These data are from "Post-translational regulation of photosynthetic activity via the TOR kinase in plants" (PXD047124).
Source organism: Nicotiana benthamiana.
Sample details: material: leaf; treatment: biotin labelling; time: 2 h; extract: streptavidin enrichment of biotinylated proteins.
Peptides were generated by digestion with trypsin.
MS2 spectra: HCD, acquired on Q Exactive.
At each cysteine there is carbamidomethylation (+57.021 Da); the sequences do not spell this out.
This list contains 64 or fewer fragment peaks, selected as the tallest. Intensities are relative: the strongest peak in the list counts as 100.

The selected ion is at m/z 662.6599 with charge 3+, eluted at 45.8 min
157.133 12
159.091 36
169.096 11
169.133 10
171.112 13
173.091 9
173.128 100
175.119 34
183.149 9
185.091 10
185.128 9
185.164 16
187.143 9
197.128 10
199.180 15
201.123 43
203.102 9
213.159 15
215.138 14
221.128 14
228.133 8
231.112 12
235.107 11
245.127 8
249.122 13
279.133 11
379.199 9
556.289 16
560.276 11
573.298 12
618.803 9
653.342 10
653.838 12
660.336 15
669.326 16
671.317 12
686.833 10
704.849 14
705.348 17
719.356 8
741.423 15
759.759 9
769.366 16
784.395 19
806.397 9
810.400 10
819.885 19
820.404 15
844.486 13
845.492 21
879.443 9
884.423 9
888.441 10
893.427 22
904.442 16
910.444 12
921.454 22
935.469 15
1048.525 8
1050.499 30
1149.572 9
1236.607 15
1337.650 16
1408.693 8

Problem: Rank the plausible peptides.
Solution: SIFTEATSVEHLDAFYR 0.99

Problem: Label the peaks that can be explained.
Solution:
* 175.119 = y1
* 556.289 = y4
* 671.317 = y5
* 784.395 = y6
* 921.454 = y7
* 1050.499 = y8
* 1149.572 = y9
* 1236.607 = y10
* 618.803 = y10 2+
* 1337.650 = y11
* 669.326 = y11 2+
* 1408.693 = y12
* 704.849 = y12 2+
* 769.366 = y13 2+
* 819.885 = y14 2+
* 893.427 = y15 2+
* 201.123 = b2
* 904.442 = y7-NH3
* 884.423 = y15-H2O 2+
* 560.276 = b5-H2O
* 173.128 = a2
* 173.091 = internal AT
* 221.128 = internal FT-CO
* 231.112 = internal FT-H2O
* 249.122 = internal FT
* 705.348 = y12 2+ M+1

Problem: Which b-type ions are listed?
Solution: b2.

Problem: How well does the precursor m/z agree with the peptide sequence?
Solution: The theoretical value, m/z 662.6583, yields a relative error of +2.4 ppm.

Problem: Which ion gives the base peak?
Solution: The ion a2 accounts for m/z 173.128: the first 2 residues (SI), charge 1+, minus CO.

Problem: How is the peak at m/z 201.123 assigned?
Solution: m/z 201.123, ion b2, the first 2 residues (SI), charge 1+.